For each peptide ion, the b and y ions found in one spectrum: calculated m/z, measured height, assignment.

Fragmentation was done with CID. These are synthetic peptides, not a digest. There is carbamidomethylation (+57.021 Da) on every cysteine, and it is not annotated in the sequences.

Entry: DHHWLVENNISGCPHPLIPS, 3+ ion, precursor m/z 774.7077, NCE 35
(253.093 21) [b2]
(288.619 2) [b4 2+]
(316.187 5) [y3]
(332.195 1) [y6 2+]
(345.161 2) [b5 2+]
(390.152 12) [b3]
(429.271 7) [y4]
(459.217 6) [b7 2+]
(489.247 5) [y9 2+]
(516.238 13) [b8 2+]
(526.324 15) [y5]
(532.763 6) [y10 2+]
(573.260 157) [b9 2+]
(576.231 14) [b4]
(589.305 4) [y11 2+]
(629.802 259) [b10 2+]
(646.327 11) [y12 2+]
(663.382 11) [y6]
(673.318 98) [b11 2+]
(689.315 31) [b5]
(701.829 36) [b12 2+]
(703.348 23) [y13 2+]
(760.435 47) [y7]
(767.870 1) [y14 2+]
(781.844 8) [b13 2+]
(788.384 29) [b6]
(817.404 7) [y15 2+]
(830.370 7) [b14 2+]
(898.900 34) [b15 2+]
(917.426 27) [b7]
(920.466 22) [y8]
(947.426 8) [b16 2+]
(966.985 10) [y17 2+]
(977.487 60) [y9]
(1003.968 43) [b17 2+]
(1031.469 10) [b8]
(1060.510 999) [b18 2+]
(1064.519 182) [y10]
(1145.512 14) [b9]
(1177.603 13) [y11]
(1258.596 11) [b10]
(1291.646 2) [y12]
(1345.628 3) [b11]
(1402.650 1) [b12]
(1405.689 2) [y13]
(1534.732 1) [y14]
(1562.681 1) [b13]
(1633.800 1) [y15]

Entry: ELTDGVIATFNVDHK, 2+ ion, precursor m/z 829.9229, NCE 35
(243.134 36) [b2]
(284.172 136) [y2]
(344.182 31) [b3]
(399.199 93) [y3]
(459.209 43) [b4]
(466.235 49) [y8 2+]
(498.267 166) [y4]
(516.230 38) [b5]
(522.777 34) [y9 2+]
(572.311 27) [y10 2+]
(600.822 230) [y11 2+]
(612.310 139) [y5]
(615.298 246) [b6]
(658.336 109) [y12 2+]
(708.859 291) [y13 2+]
(728.383 173) [b7]
(756.870 68) [b14 2+]
(759.378 217) [y6]
(765.402 173) [y14 2+]
(799.420 213) [b8]
(860.426 423) [y7]
(900.467 85) [b9]
(931.463 855) [y8]
(1044.547 999) [y9]
(1047.536 33) [b10]
(1143.616 95) [y10]
(1161.579 36) [b11]
(1200.637 243) [y11]
(1260.647 56) [b12]
(1315.664 63) [y12]
(1375.674 88) [b13]
(1416.712 66) [y13]
(1512.733 61) [b14]
(1529.796 3) [y14]

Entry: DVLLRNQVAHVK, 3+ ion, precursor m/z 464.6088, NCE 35
(147.113 1) [y1]
(192.124 1) [y3 2+]
(215.103 90) [b2]
(227.642 1) [y4 2+]
(246.181 3) [y2]
(277.176 2) [y5 2+]
(299.190 3) [b5 2+]
(328.187 26) [b3]
(356.211 3) [b6 2+]
(383.240 7) [y3]
(398.227 4) [y7 2+]
(420.240 20) [b7 2+]
(441.271 7) [b4]
(454.277 42) [y4]
(469.775 1) [b8 2+]
(476.278 55) [y8 2+]
(505.293 1) [b9 2+]
(532.820 231) [y9 2+]
(553.346 21) [y5]
(573.823 11) [b10 2+]
(589.362 999) [y10 2+]
(597.372 4) [b5]
(623.357 11) [b11 2+]
(638.896 1) [y11 2+]
(681.404 1) [y6]
(711.415 2) [b6]
(795.447 5) [y7]
(839.473 5) [b7]
(938.542 1) [b8]
(1009.579 1) [b9]

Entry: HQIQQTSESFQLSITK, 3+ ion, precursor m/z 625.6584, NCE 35
(181.126 1) [y3 2+]
(190.108 1) [b3 2+]
(248.160 162) [y2]
(254.137 16) [b4 2+]
(266.125 17) [b2]
(281.184 3) [y5 2+]
(318.167 38) [b5 2+]
(361.245 261) [y3]
(368.690 183) [b6 2+]
(379.209 34) [b3]
(412.206 37) [b7 2+]
(448.277 697) [y4]
(462.263 90) [y8 2+]
(476.728 126) [b8 2+]
(507.267 98) [b4]
(520.244 234) [b9 2+]
(526.785 39) [y9 2+]
(561.361 304) [y5]
(570.301 72) [y10 2+]
(593.778 54) [b10 2+]
(620.825 1) [y11 2+]
(635.326 89) [b5]
(684.854 19) [y12 2+]
(689.419 317) [y6]
(714.349 999) [b12 2+]
(736.374 110) [b6]
(748.883 209) [y13 2+]
(757.865 418) [b13 2+]
(805.425 529) [y14 2+]
(814.407 227) [b14 2+]
(823.406 62) [b7]
(836.488 200) [y7]
(864.931 345) [b15 2+]
(923.520 254) [y8]
(952.448 77) [b8]
(1039.480 47) [b9]
(1052.562 127) [y9]
(1139.594 63) [y10]
(1186.549 14) [b10]
(1240.642 15) [y11]
(1314.607 2) [b11]
(1368.701 1) [y12]
(1427.691 1) [b12]
(1496.759 1) [y13]

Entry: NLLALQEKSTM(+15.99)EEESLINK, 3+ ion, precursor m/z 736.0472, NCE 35
(228.134 53) [b2]
(244.166 38) [y4 2+]
(261.156 112) [y2]
(341.218 227) [b3]
(352.203 5) [y6 2+]
(374.240 95) [y3]
(412.255 194) [b4]
(455.771 16) [b8 2+]
(481.245 11) [y8 2+]
(487.324 79) [y4]
(499.287 29) [b9 2+]
(525.340 89) [b5]
(549.811 40) [b10 2+]
(554.763 175) [y9 2+]
(574.356 184) [y5]
(605.287 153) [y10 2+]
(623.329 111) [b11 2+]
(648.803 94) [y11 2+]
(653.398 139) [b6]
(687.850 195) [b12 2+]
(703.398 299) [y6]
(712.851 254) [y12 2+]
(752.372 130) [b13 2+]
(777.372 229) [y13 2+]
(782.441 126) [b7]
(816.893 244) [b14 2+]
(832.441 260) [y7]
(841.401 484) [y14 2+]
(860.409 169) [b15 2+]
(897.943 438) [y15 2+]
(910.536 105) [b8]
(916.951 119) [b16 2+]
(933.462 999) [y16 2+]
(961.484 210) [y8]
(997.568 72) [b9]
(1030.514 137) [b18 2+]
(1046.546 31) [y18 2+]
(1098.615 65) [b10]
(1108.519 73) [y9]
(1209.567 18) [y10]
(1245.651 21) [b11]
(1296.599 24) [y11]
(1374.693 10) [b12]
(1632.779 2) [b14]
(1719.811 3) [b15]

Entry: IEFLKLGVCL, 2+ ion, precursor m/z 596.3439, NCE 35
(243.134 451) [b2]
(292.133 159) [y2]
(345.204 16) [y6 2+]
(390.202 178) [b3]
(391.201 118) [y3]
(448.222 45) [y4]
(475.281 241) [y8 2+]
(503.286 370) [b4]
(530.797 575) [b9 2+]
(539.802 67) [y9 2+]
(561.307 212) [y5]
(631.381 91) [b5]
(689.401 244) [y6]
(744.465 66) [b6]
(801.487 73) [b7]
(802.486 358) [y7]
(900.555 310) [b8]
(949.554 999) [y8]
(1060.586 42) [b9]
(1078.597 50) [y9]

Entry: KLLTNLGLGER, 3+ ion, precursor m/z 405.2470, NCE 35
(121.597 1) [b2 2+]
(175.119 21) [y1]
(181.095 15) [y3 2+]
(237.637 112) [y4 2+]
(242.186 11) [b2]
(266.148 153) [y5 2+]
(304.162 46) [y2]
(322.690 76) [y6 2+]
(342.226 261) [b6 2+]
(355.270 40) [b3]
(361.183 999) [y3]
(370.737 465) [b7 2+]
(379.711 19) [y7 2+]
(427.279 756) [b8 2+]
(430.235 28) [y8 2+]
(455.790 41) [b9 2+]
(456.318 54) [b4]
(474.267 318) [y4]
(486.777 16) [y9 2+]
(520.311 28) [b10 2+]
(531.289 531) [y5]
(543.319 14) [y10 2+]
(570.361 266) [b5]
(644.373 14) [y6]
(683.445 111) [b6]
(740.466 203) [b7]
(853.551 5) [b8]
(859.463 1) [y8]

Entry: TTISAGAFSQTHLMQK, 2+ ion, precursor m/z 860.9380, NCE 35
(275.171 56) [y2]
(316.187 20) [b3]
(403.219 37) [b4]
(406.212 213) [y3]
(474.256 25) [b5]
(486.750 20) [y8 2+]
(519.296 288) [y4]
(531.277 40) [b6]
(560.284 27) [y9 2+]
(595.803 21) [y10 2+]
(602.314 76) [b7]
(624.314 160) [y11 2+]
(656.355 328) [y5]
(658.336 20) [b13 2+]
(659.832 159) [y12 2+]
(703.348 604) [y13 2+]
(723.856 53) [b14 2+]
(749.383 48) [b8]
(757.403 304) [y6]
(759.890 500) [y14 2+]
(787.885 93) [b15 2+]
(810.414 89) [y15 2+]
(836.415 67) [b9]
(885.461 170) [y7]
(964.473 41) [b10]
(972.493 867) [y8]
(1065.521 58) [b11]
(1119.562 884) [y9]
(1190.599 338) [y10]
(1202.580 303) [b12]
(1247.620 999) [y11]
(1315.664 370) [b13]
(1318.657 282) [y12]
(1405.689 266) [y13]
(1446.705 300) [b14]
(1518.773 27) [y14]
(1574.763 129) [b15]
(1619.821 3) [y15]

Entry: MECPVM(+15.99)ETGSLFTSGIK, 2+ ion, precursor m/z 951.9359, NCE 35
(317.218 25) [y3]
(404.250 51) [y4]
(421.121 312) [b3]
(455.256 116) [y9 2+]
(505.298 165) [y5]
(518.174 240) [b4]
(570.301 83) [y11 2+]
(617.242 161) [b5]
(652.366 307) [y6]
(693.353 171) [y13 2+]
(741.879 460) [y14 2+]
(764.278 252) [b6]
(765.451 225) [y7]
(821.894 999) [y15 2+]
(852.483 183) [y8]
(886.416 380) [y16 2+]
(893.320 237) [b7]
(909.504 725) [y9]
(1010.552 227) [y10]
(1051.389 138) [b9]
(1138.421 53) [b10]
(1139.594 373) [y11]
(1251.505 163) [b11]
(1286.630 249) [y12]
(1385.698 302) [y13]
(1398.574 54) [b12]
(1482.751 338) [y14]
(1499.621 58) [b13]
(1642.781 77) [y15]
(1643.675 85) [b15]
(1756.759 138) [b16]
(1771.824 11) [y16]